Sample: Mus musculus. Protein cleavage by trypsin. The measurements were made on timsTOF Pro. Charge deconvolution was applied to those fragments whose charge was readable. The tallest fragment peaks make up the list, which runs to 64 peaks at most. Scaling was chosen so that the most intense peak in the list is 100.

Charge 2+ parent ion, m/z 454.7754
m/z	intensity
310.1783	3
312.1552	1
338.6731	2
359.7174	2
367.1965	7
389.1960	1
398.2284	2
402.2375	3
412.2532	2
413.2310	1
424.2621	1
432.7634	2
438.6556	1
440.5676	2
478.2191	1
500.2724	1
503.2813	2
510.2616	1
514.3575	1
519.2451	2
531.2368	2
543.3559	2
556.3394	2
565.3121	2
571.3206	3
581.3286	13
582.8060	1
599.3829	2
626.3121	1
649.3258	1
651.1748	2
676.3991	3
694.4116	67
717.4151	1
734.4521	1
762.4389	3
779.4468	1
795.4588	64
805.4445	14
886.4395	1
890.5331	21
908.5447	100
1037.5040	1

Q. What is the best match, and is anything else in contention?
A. LTLK[hydroxyisobutyryl]GYK
Chance of being right: 0.90

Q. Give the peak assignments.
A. y2+ 310.18, y3+ 367.20, y4+ 581.33, y5+ 694.41, y6+ 795.46, b6+ 762.44, prec+ 908.54

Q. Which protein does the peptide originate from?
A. Fermitin family homolog 2 (Fermt2, Q8CIB5), residues 387 to 393.

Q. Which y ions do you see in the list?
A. y2, y3, y4, y5 and y6.

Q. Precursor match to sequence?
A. Error in ppm: -1.8 (calculated m/z 454.7762).